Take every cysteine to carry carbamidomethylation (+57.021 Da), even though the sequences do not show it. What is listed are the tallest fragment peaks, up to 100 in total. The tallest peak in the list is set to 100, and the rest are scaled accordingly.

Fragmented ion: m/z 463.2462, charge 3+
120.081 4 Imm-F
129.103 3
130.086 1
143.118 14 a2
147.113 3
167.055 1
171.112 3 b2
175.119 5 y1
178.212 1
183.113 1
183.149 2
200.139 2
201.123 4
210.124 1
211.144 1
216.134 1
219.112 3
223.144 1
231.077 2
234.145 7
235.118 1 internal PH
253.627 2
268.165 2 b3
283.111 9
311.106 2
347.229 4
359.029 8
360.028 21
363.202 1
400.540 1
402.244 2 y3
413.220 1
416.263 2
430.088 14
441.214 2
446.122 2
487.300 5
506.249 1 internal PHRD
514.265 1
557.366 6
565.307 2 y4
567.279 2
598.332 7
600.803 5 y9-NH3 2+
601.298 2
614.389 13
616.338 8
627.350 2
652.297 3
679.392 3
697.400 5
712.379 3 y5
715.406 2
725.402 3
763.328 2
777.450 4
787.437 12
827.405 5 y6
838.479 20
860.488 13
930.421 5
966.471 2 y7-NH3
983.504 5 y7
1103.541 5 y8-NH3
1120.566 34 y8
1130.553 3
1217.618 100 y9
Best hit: AVPHRDFYNIR
Confidence: 99%
Could also be: none found
Elemental formula: C63H94N20O16
Monoisotopic mass: 1386.7157 Da
Error: +0.8 ppm
Cleavages seen: 8 of 10
Order taken from the database: A1-V2, N9-I10

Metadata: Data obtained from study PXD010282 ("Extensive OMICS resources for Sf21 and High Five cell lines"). Organisms in this study: Spodoptera frugiperda and Trichoplusia ni. Recorded for this sample: strain: High Five; material: cells; extract: tryptic peptides, high pH reversed-phase prefractionated; method: MaxQuant Andromeda peak list, HCD FTMS. Digestion of the proteins employed trypsin. The software merged each recognised isotope cluster into one peak at charge 1.